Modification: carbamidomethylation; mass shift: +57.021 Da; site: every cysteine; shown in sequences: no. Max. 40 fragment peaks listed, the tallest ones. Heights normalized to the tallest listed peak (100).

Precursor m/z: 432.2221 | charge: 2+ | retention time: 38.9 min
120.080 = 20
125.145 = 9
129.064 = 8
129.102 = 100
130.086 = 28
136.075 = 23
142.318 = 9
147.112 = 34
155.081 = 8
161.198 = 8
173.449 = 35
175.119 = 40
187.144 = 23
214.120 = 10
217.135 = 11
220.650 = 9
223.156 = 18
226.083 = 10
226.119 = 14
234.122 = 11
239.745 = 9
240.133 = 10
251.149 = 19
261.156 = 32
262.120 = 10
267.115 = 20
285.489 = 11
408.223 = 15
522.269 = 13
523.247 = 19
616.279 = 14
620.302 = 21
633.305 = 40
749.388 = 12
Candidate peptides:
* GGVQNFNK	99%
Formula: C37H58N12O12
Mass error: -0.1 ppm
Explained intensity: 45%
Species: Homo sapiens
Measured neutral mass: 862.430 Da
Order not fixed by the main ion series: none
Interpreted peaks: 147.11 y1 | 261.16 y2 | 408.22 y3 | 522.27 y4 | 749.39 y6 | 214.12 b3 | 129.10 y1-H2O | 130.09 y1-NH3 | 633.31 y5-NH3 | 120.08 Imm-F

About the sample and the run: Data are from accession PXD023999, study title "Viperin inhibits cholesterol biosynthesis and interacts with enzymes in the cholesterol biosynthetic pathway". Biological source: Homo sapiens. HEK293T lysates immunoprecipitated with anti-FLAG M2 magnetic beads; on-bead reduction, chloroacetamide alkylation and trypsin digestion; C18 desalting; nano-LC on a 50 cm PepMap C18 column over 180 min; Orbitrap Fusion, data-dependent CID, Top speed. Protease for the digest: trypsin. Instrument: Orbitrap Fusion, HCD.